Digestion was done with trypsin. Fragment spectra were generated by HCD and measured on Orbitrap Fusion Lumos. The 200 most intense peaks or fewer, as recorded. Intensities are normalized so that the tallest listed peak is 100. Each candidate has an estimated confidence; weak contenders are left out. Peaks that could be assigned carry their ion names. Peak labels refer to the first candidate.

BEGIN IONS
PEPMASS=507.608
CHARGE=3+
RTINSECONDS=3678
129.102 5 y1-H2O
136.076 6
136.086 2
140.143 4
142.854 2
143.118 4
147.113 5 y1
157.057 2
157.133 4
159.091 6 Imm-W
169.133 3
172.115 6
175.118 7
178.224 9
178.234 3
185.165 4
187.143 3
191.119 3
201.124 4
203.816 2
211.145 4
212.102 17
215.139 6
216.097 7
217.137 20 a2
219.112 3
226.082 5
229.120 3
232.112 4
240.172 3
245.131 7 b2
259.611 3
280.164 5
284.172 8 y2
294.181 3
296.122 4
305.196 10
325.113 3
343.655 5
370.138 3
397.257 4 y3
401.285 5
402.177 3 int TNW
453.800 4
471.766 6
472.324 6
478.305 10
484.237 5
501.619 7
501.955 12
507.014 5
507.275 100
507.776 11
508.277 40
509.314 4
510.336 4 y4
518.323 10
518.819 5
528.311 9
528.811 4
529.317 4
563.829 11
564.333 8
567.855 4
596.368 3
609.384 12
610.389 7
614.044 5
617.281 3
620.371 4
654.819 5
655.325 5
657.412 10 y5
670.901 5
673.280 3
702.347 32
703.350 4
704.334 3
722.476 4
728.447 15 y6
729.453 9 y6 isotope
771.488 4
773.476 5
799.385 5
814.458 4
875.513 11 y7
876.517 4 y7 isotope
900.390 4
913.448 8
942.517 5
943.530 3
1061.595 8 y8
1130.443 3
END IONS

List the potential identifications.
#1 MLTNWFAFLLHK, 0.99

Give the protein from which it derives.
Plexin-A2 (PLXNA2, O75051), residues 1437 to 1448.

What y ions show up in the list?
y1, y2, y3, y4, y5, y6, y7 and y8.